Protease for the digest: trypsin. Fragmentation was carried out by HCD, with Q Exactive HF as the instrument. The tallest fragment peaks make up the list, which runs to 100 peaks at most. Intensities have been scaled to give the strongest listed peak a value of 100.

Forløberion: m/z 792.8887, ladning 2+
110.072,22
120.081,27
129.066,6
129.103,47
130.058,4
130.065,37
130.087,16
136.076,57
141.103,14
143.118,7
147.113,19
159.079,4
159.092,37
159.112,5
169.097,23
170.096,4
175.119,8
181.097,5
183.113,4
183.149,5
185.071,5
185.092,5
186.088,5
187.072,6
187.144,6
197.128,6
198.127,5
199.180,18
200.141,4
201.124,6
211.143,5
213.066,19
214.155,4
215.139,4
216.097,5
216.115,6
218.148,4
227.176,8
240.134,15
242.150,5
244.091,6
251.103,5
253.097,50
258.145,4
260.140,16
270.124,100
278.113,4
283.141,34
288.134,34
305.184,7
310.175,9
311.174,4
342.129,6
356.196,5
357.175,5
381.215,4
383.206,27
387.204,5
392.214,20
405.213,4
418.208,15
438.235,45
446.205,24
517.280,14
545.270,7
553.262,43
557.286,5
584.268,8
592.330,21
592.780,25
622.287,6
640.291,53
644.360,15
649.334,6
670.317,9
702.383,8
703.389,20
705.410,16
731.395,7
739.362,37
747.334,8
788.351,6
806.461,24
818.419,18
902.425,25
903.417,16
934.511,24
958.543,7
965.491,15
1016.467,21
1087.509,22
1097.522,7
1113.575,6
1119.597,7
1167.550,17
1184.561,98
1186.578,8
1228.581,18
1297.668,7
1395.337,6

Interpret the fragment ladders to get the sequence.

Given a precursor m/z of 792.8887 and a charge of 2+, the neutral mass equals 1583.763 Da.

y series, reading in from the C-terminus, initial value water plus a proton (19.018):
y1 147.113: +128.095 = K
y2 310.175: +163.062 = Y
y3 381.215: +71.040 = A
y4 438.235: +57.020 = G
y5 553.262: +115.027 = tentatively D
y6 640.291: +87.029 = S
y7 739.362: +99.071 = V
y8 902.425: +163.063 = Y
y9 1016.467: +114.042 = N
y10 1087.509: +71.042 = A
y11 1184.561: +97.052 = P
Beyond the last y ion, up to the whole peptide (MH+): 400.21 = a gap (residues unknown)

From these steps alone: [400.21]PANYVS[115.027]GAYK.

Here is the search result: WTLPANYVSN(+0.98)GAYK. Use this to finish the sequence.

400.21: WTL, 400.211 by calculation
115.027: N(+0.98), 115.027 by calculation
Peptide mass: 1583.762 Da (calculated).

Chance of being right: 99%
Fragment annotation:
internal GA: 129.066
y_1-H2O+: 129.103
y_1-NH3+: 130.087
immonium Y: 136.076
internal PA-CO: 141.103
y_1+: 147.113
immonium W: 159.092
internal PA: 169.097
internal LP-CO: 183.149
internal AN: 186.088
internal TL-CO: 187.144
internal TL-H2O: 197.128
internal LP: 211.143
internal TL: 215.139
internal N(+0.98)GA: 244.091
a_2+: 260.140
b_2-H2O+: 270.124
internal NY: 278.113
internal PAN: 283.141
b_2+: 288.134
y_2+: 310.175
y_3+: 381.215
b_3-H2O+: 383.206
y_4+: 438.235
internal PANY: 446.205
internal PANYV: 545.270
y_5+: 553.262
y_11-NH3++: 584.268
y_11++: 592.780
y_6-H2O+: 622.287
y_6+: 640.291
y_12++: 649.334
y_7+: 739.362
y_8+: 902.425
y_9+: 1016.467
y_10+: 1087.509
y_11-NH3+: 1167.550
y_11+: 1184.561